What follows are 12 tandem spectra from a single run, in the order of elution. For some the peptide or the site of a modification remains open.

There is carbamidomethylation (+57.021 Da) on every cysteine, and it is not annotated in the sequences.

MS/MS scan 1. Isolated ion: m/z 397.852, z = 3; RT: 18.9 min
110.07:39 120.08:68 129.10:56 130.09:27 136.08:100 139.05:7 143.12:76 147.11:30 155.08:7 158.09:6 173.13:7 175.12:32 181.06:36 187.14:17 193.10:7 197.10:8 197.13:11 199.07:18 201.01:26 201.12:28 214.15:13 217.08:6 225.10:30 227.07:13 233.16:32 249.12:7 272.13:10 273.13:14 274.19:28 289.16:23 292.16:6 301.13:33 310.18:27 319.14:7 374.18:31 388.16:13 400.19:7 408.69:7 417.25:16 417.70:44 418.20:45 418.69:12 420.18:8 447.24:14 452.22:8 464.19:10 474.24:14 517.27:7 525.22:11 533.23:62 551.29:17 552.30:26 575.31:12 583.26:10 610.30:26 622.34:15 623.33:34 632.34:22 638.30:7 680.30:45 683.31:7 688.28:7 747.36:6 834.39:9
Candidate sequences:
1. EDLSHYHYK: very strong
Protein match: Apolipophorin (GEV33_014302, A0A8J6LD42)
Species: Tenebrio molitor
Order not fixed by the main ion series: E1-D2
Labelled peaks:
110.07: imm H
129.10: y1-18
130.09: y1-17
136.08: imm Y
147.11: y1
217.08: a2
227.07: b2-18
292.16: y2-18
310.18: y2
374.18: y5(2+)
388.16: int(SHY)
408.69: y6-18(2+)
417.70: y6(2+)
418.20: y6(2+) 13C
447.24: y3
464.19: int(YHY)
474.24: y7(2+)
525.22: int(SHYH)
610.30: y4
747.36: y5
834.39: y6

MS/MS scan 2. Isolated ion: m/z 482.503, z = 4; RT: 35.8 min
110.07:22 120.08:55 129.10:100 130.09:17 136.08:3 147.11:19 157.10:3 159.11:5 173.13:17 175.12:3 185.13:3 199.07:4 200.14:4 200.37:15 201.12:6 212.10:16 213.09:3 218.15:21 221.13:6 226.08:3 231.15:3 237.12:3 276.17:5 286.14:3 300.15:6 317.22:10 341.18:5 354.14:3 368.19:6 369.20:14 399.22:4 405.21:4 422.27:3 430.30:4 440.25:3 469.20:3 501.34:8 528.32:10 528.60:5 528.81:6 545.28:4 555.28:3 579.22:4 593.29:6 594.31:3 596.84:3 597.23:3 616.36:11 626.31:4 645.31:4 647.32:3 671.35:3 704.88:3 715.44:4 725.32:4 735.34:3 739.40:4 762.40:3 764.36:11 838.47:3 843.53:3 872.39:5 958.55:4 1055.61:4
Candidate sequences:
1. FKENSEHPDKVDALVAK: very strong
Protein match: 12 kDa hemolymph protein b (Q7YWD7)
Species: Tenebrio molitor
Order not fixed by the main ion series: F1-K2, S5-E6
Labelled peaks:
110.07: imm H
120.08: imm F
129.10: y1-18
130.09: y1-17
147.11: y1
159.11: y3(2+)
185.13: int(AL)
200.14: y2-18
201.12: y2-17
213.09: int(PD)
218.15: y2
276.17: b2
286.14: int(VDA)
300.15: int(DAL)
317.22: y3
341.18: int(PDK)
354.14: int(SEH)
399.22: int(VDAL)
405.21: b3
422.27: y8(2+)
430.30: y4
440.25: int(PDKV)
501.34: y5
555.28: int(PDKVD)
594.31: b16(3+)
596.84: y11(2+)
616.36: y6
626.31: int(PDKVDA)
647.32: b11-18(2+)
704.88: y13(2+)
715.44: y7
735.34: b6
843.53: y8
872.39: b7
958.55: y9
1055.61: y10

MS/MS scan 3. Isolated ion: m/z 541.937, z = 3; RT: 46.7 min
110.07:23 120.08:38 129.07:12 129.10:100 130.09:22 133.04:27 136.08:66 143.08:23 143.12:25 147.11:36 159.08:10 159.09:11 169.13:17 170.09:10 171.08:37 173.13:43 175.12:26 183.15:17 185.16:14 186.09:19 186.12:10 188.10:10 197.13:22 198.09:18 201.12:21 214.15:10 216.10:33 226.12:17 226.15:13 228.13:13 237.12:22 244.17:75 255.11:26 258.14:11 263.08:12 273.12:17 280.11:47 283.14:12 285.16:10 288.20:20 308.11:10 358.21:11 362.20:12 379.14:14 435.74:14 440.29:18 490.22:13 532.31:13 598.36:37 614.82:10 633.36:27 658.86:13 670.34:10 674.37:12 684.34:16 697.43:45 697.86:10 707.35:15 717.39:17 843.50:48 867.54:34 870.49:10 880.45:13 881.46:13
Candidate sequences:
1. CFACNKPITGIGGTK: very strong
Protein match: LIM zinc-binding domain-containing protein (GEV33_003168, A0A8J6LHY9)
Species: Tenebrio molitor
Order not fixed by the main ion series: C1-F2, C4-K6, P7-I8, G10-I11, G12-T14
Labelled peaks:
120.08: imm F
129.10: y1-18
130.09: y1-17
133.04: a1
147.11: y1
198.09: int(GGT-18)
216.10: int(GGT)
228.13: int(GIG)
258.14: y6-17(2+)
280.11: a2
285.16: int(GIGG)
308.11: b2
362.20: y4
379.14: b3
440.29: int(KPIT)
532.31: y6
614.82: y12-17(2+)
633.36: y7
658.86: y13(2+)
843.50: y9

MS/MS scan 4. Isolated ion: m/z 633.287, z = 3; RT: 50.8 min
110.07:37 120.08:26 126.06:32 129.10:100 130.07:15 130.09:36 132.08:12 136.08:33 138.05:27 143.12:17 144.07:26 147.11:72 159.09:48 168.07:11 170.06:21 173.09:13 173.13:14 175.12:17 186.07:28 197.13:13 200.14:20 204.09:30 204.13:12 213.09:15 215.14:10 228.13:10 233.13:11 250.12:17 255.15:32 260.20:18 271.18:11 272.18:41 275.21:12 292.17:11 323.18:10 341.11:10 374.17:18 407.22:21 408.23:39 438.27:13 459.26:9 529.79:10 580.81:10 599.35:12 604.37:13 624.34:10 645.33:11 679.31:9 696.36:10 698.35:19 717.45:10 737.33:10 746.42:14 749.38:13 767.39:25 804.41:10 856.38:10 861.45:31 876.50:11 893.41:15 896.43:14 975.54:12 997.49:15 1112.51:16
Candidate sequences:
1. WLEDNQDTEAEEYKK: very strong
Protein match: Heat shock protein 70 (GEV33_013191, A0A8J6H8C6)
Species: Tenebrio molitor
Order not fixed by the main ion series: L2-Q6
Labelled peaks:
129.10: y1-18
130.09: y1-17
136.08: imm Y
147.11: y1
159.09: imm W
272.18: a2
275.21: y2
438.27: y3
696.36: y5
749.38: y6-18
767.39: y6
856.38: y14(2+)
896.43: y7
997.49: y8
1112.51: y9

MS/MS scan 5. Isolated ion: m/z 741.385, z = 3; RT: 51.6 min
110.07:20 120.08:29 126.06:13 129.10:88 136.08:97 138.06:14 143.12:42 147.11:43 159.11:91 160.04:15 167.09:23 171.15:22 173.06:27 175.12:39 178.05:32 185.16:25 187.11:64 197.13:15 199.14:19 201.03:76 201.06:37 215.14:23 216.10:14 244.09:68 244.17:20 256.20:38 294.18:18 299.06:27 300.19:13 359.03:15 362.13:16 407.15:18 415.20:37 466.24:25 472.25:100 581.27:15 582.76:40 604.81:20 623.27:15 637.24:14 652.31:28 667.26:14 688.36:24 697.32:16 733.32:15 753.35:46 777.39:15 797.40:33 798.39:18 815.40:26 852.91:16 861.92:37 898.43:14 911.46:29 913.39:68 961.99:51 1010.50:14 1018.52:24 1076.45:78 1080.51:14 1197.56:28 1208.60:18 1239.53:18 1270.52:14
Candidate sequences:
1. SVITVEGNTLHEVQKDPNGGK: strong
Protein match: Fatty acid-binding protein, muscle (GEV33_010106, A0A8J6HDJ3)
Species: Tenebrio molitor
Order not fixed by the main ion series: S1-V2, G7-L10, H11-D16, P17-G20
Labelled peaks:
110.07: imm H
129.10: y1-18
147.11: y1
159.11: a2
187.11: b2
300.19: b3
472.25: y5
604.81: y11(2+)
797.40: y15(2+)
852.91: y16-18(2+)
861.92: y16(2+)
911.46: y17(2+)
961.99: y18(2+)
1018.52: y19(2+)
1208.60: y11
Further peaks fit a co-eluting peptide: DGAYYCTADYQR, 2+, precursor 741.80. Ions: b2 173.06, y1 175.12, b3 244.09, y3 466.24, y4 581.27, y5 652.31, y6 753.35, y7 913.39, y8 1076.45

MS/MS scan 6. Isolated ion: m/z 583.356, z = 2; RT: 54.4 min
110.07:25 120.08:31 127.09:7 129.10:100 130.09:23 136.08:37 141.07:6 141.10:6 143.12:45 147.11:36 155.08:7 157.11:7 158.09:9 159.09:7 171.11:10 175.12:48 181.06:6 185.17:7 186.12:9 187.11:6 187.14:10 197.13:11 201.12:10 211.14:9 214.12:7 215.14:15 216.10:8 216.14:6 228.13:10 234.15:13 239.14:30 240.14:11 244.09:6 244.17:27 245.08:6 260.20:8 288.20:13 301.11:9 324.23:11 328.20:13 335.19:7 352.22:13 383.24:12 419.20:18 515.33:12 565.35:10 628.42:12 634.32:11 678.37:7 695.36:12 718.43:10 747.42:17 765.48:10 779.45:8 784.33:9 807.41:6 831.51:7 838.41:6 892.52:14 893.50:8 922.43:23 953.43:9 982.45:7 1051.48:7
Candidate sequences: unassigned

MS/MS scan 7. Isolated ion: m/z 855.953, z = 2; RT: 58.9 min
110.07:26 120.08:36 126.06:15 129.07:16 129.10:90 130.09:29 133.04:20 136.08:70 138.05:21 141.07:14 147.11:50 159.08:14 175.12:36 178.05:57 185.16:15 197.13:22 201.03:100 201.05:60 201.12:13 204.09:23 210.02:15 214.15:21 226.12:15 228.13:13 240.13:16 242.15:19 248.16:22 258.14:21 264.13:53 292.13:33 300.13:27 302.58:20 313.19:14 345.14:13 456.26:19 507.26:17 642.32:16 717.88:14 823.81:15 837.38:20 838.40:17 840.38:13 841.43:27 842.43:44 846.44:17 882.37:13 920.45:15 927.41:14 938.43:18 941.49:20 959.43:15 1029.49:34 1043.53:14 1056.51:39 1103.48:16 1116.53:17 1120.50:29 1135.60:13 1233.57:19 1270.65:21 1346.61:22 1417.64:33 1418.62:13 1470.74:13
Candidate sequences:
1. QLAQTIDVTVGEHTAK: very strong
Protein match: Apolipophorin (GEV33_014302, A0A8J6LD42)
Species: Tenebrio molitor
Order not fixed by the main ion series: Q1-L2, T5-I6, T9-V10, G11-E12, H13-A15
Labelled peaks:
110.07: imm H
129.10: y1-18
130.09: y1-17
147.11: y1
201.12: y2-17
214.15: a2
240.13: int(TVG-18)
242.15: b2
258.14: int(TVG)
313.19: b3
456.26: y4
642.32: y6
842.43: y8
941.49: y9
1056.51: y10
1270.65: y12

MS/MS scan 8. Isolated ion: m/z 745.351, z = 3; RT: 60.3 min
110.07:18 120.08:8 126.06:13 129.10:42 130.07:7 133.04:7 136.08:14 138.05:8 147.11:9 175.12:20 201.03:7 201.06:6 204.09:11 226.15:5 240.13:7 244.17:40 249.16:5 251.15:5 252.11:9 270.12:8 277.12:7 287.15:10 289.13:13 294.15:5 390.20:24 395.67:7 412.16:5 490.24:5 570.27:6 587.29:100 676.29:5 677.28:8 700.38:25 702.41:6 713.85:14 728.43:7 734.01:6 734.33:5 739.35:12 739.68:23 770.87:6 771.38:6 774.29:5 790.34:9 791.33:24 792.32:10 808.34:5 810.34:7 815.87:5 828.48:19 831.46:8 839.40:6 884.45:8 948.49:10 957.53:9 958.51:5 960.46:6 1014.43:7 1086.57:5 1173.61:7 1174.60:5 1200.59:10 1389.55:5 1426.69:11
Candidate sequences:
1. QWNQHNPENEEKIPWER: very strong
Protein match: Reticulocalbin-3 (GEV33_013324, A0A8J6L2S1)
Species: Tenebrio molitor
Order not fixed by the main ion series: Q1-W2, N3-Q4, P7-E8, N9-E11, W15-E16
Labelled peaks:
110.07: imm H
175.12: y1
252.11: int(HN)
287.15: a2
294.15: y4(2+)
395.67: b6-18(2+)
412.16: b3-17
490.24: y3
570.27: y4-17
587.29: y4
676.29: b5-18
677.28: b5-17
700.38: y5
713.85: y11(2+)
739.35: precursor-18(3+)
739.68: precursor-17(3+)
770.87: y12(2+)
771.38: y12(2+) 13C
790.34: b6-18
791.33: b6-17
808.34: b6
815.87: b13-17(2+)
828.48: y6
839.40: y13(2+)
960.46: y15(2+)
1200.59: y9
1389.55: b11-17
1426.69: y11

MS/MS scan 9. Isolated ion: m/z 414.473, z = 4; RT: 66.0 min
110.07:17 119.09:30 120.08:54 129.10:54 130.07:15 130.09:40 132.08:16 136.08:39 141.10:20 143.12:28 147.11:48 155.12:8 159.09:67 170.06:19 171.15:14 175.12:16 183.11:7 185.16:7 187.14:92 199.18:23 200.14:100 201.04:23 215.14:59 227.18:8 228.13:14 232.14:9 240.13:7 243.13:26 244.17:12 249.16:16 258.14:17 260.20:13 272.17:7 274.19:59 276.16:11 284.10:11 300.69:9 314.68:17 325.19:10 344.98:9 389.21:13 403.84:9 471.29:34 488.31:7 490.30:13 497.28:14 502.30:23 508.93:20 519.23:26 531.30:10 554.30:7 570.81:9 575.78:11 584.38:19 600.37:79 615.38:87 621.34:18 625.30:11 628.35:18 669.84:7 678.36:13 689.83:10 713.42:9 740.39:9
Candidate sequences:
1. LWNTFHRPDLVEK: very strong
Protein match: NADP-dependent oxidoreductase domain-containing protein (GEV33_014433, A0A8J6L751)
Species: Tenebrio molitor
Order not fixed by the main ion series: L1-W2, H6-D9, L10-V11
Labelled peaks:
110.07: imm H
120.08: imm F
129.10: y1-18
130.09: y1-17
147.11: y1
159.09: imm W
258.14: y2-18
272.17: a2
276.16: y2
488.31: y4
497.28: y8(2+)
570.81: y9(2+)
575.78: b9-17(2+)
621.34: y10(2+)
669.84: y11-17(2+)
678.36: y11(2+)

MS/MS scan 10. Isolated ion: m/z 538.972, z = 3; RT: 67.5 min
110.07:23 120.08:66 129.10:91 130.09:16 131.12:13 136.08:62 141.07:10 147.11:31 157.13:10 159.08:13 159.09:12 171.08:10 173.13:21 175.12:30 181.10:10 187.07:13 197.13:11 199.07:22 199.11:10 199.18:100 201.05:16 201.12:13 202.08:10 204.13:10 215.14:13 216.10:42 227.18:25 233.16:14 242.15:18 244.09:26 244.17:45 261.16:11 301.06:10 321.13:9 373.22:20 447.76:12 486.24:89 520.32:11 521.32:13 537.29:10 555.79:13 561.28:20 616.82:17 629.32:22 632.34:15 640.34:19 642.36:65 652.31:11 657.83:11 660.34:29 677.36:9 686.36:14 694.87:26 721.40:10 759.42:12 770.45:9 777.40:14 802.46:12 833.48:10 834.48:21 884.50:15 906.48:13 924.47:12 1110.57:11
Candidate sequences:
1. LIGVSNFNKPQIER: strong
Protein match: NADP-dependent oxidoreductase domain-containing protein (GEV33_014433, A0A8J6L751)
Species: Tenebrio molitor
Order not fixed by the main ion series: G3-V4, S5-F7, P10-E13
Labelled peaks:
120.08: imm F
175.12: y1
199.18: a2
227.18: b2
616.82: y10(2+)
642.36: y5
694.87: y12(2+)
770.45: y6
884.50: y7

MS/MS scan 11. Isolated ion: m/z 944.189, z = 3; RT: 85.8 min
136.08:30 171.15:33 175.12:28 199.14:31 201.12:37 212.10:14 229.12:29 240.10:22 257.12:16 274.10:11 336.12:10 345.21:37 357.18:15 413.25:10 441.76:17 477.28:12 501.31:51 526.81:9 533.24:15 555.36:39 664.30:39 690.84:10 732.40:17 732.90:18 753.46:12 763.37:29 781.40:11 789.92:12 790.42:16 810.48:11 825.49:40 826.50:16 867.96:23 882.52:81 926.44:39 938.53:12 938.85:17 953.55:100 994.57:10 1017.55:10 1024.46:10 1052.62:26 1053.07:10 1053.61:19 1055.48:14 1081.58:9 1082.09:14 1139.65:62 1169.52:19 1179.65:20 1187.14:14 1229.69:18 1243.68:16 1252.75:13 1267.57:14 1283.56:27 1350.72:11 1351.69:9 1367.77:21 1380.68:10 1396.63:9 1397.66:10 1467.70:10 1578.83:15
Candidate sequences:
1. VVISRPTGPSGQGNLDISVAGPNIPTKR: very strong
Order not fixed by the main ion series: I3-R5, P6-T7, P9-S10, G11-Q12, G13-N14, P22-I24, P25-K27
Labelled peaks:
171.15: a2
175.12: y1
199.14: b2
201.12: int(IS)
212.10: int(PN)
229.12: int(LD)
413.25: y7(2+)
441.76: y8(2+)
477.28: y9(2+)
501.31: y4
526.81: y10(2+)
555.36: b5
732.40: b15(2+)
732.90: b15(2+) 13C
753.46: b7
781.40: b16-17(2+)
789.92: b16(2+)
790.42: b16(2+) 13C
810.48: b8
825.49: y7
882.52: y8
953.55: y9
994.57: b10
1052.62: y10
1139.65: y11
1179.65: b12
1350.72: b14
1367.77: y13
1578.83: b16

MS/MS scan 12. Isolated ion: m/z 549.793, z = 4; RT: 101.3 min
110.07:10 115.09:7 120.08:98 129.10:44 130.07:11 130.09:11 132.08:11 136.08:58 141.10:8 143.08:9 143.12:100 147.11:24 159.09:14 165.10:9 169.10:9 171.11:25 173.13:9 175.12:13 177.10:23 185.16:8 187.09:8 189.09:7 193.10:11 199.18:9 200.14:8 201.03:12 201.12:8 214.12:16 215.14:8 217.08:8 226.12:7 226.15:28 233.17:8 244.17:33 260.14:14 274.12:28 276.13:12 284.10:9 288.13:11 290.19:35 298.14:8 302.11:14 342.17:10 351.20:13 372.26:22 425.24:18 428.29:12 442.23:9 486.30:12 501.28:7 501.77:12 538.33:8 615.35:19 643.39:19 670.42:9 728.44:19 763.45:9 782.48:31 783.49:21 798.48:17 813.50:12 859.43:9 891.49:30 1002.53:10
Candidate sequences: unknown

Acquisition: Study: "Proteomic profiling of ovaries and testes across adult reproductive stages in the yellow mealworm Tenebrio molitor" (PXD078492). Sampled organism(s): Tenebrio molitor. The study profiles the proteomes of adult yellow mealworm gonads to follow reproductive ageing. Ovaries and testes were taken from one eclosion cohort at 1, 20 and 50 days after eclosion: newly emerged adults, peak oviposition and post-peak. Experimental condition: material: ovary; time: 1 days post-eclosion. Proteolysis was carried out with trypsin. The instrument in this experiment was Q Exactive HF; ions were fragmented by HCD.